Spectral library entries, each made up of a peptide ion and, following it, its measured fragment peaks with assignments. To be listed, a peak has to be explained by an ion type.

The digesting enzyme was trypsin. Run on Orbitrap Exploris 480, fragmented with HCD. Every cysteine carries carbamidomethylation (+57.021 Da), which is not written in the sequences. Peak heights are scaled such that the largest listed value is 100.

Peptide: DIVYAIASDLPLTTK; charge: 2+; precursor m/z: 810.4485
x=136.0764, int=19, label=immonium Y
x=147.1133, int=8, label=y1
x=201.1234, int=74, label=a2
x=207.1132, int=8, label=int. YA-28
x=211.1441, int=7, label=int. LP
x=229.1183, int=100, label=b2
x=235.1098, int=13, label=int. YA
x=248.1611, int=8, label=y2
x=263.1399, int=20, label=int. VY
x=312.1938, int=9, label=int. PLT
x=328.1866, int=77, label=b3
x=334.1767, int=17, label=int. VYA
x=348.1932, int=7, label=int. YAI
x=349.2079, int=28, label=y3
x=387.1898, int=8, label=int. IASD
x=491.2518, int=25, label=b4
x=534.2947, int=12, label=a5
x=541.3356, int=10, label=y5-18
x=559.3452, int=95, label=y5
x=562.2881, int=32, label=b5
x=672.4261, int=29, label=y6
x=675.3717, int=5, label=b6
x=787.4532, int=16, label=y7
x=874.4882, int=41, label=y8
x=945.5240, int=72, label=y9
x=1058.6106, int=48, label=y10
x=1129.6454, int=35, label=y11
x=1292.7175, int=26, label=y12
ID confidence: confident, 99%

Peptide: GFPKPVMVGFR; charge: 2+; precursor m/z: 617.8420
x=120.0807, int=9, label=immonium F
x=158.0925, int=14, label=y1-17
x=175.1190, int=67, label=y1
x=177.1020, int=15, label=a2
x=403.2237, int=10, label=y7^2
x=467.2710, int=5, label=y8^2
x=515.8000, int=5, label=y9^2
x=609.3189, int=9, label=y5
x=708.3870, int=5, label=y6
x=805.4384, int=100, label=y7
x=933.5361, int=7, label=y8
x=1030.5857, int=15, label=y9
ID confidence: confident, 99%

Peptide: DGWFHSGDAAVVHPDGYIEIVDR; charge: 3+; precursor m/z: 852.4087
x=120.0807, int=6, label=immonium F
x=136.0761, int=7, label=immonium Y
x=159.0917, int=39, label=immonium W
x=175.1189, int=30, label=y1
x=285.1355, int=5, label=int. FH
x=502.3008, int=6, label=y4
x=588.7956, int=10, label=y10^2
x=648.3212, int=7, label=y11-18^2
x=657.3305, int=10, label=y11^2
x=846.4063, int=11, label=precursor-18^3
x=913.4568, int=7, label=y17^2
x=956.9722, int=19, label=y18^2
x=964.5066, int=22, label=y8
x=1025.5045, int=14, label=y19^2
x=1079.5353, int=11, label=y9
x=1099.0378, int=6, label=y20^2
x=1099.5444, int=10, label=y20^2+i
x=1176.5894, int=100, label=y10
x=1313.6486, int=17, label=y11
x=1412.7041, int=7, label=y12
ID confidence: fairly confident, 90%